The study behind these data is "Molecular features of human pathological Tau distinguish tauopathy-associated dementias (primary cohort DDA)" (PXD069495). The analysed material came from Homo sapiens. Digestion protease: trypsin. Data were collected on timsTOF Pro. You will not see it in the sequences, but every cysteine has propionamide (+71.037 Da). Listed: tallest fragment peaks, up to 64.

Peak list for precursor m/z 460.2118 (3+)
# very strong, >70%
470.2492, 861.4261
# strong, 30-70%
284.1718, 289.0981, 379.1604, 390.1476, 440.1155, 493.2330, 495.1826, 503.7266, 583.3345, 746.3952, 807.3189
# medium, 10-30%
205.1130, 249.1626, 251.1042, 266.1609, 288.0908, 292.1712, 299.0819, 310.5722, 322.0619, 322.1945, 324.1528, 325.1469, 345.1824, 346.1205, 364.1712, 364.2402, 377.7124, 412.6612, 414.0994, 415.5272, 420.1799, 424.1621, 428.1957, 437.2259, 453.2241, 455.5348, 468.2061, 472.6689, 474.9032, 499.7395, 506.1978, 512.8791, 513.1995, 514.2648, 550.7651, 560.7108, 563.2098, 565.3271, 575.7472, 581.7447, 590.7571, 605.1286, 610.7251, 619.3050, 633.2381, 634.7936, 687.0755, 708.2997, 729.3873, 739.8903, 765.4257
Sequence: CNTQDYIWHK
Reliability: 99%
Mods: only the fixed ones | Chemical formula: C61H87N17O18S | Monoisotopic mass: 1377.6136 Da | Error: +0.0 ppm | From protein: Chondroitin sulfate proteoglycan 5 (CSPG5, O95196) | Protein positions: 399-408 | Protein's organism: Homo sapiens | Measured neutral mass: 1377.614 Da
Fragment annotation:
y2+ 284.1718
y3+ 470.2492
y4+ 583.3345
y4++ 292.1712
y5+ 746.3952
y6+ 861.4261
b2+ 289.0981
b3+ 390.1476
b5+ 633.2381
y2-H2O+ 266.1609
y3-NH3+ 453.2241
y4-H2O+ 565.3271